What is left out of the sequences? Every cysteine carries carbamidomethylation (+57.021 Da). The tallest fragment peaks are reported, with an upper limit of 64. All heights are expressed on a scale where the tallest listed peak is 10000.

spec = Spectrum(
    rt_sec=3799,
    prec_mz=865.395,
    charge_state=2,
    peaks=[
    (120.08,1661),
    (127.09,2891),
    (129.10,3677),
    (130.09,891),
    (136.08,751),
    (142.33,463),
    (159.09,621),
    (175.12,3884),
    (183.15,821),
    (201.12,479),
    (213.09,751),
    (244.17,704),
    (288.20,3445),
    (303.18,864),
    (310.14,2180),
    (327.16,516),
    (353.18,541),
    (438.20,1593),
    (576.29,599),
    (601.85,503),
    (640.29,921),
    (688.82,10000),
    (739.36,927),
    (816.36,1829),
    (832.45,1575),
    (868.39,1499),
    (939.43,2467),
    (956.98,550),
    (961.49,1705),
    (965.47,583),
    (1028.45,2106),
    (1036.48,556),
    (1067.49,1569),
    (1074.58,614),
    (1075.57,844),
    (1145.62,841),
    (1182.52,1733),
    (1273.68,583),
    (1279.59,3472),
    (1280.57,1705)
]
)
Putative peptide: (-17.03)-QELPPDQAEYCIQR (0.99)
PTMs: cyclisation to pyroglutamate on the N-terminus
Elemental formula: C74H112N20O26S
Calculated monoisotopic mass: 1728.7777 Da
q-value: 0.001
Protein: F-actin cross-linking protein (DPMN_090261, A0A9D4KXE1)
Location: 848-861
Stretches of unproven order: Q1-L3, C11-I12
Identified fragments: 136.08 -> immonium Y; 175.12 -> y1; 213.09 -> a2; 303.18 -> y2; 310.14 -> internal PPD; 438.20 -> internal PPDQ; 576.29 -> y4; 640.29 -> y10^2; 688.82 -> y11^2; 739.36 -> y5; 868.39 -> y6; 939.43 -> y7; 1067.49 -> y8; 1182.52 -> y9; 1279.59 -> y10

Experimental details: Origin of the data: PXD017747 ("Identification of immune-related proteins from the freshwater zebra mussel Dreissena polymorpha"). Sample origin: Dreissena polymorpha. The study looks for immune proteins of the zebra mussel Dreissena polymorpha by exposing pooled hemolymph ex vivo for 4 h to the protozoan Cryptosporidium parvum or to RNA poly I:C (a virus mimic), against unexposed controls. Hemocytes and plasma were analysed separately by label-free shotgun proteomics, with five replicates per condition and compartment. Digestion of the proteins employed trypsin. Spectrometer: Q Exactive HF.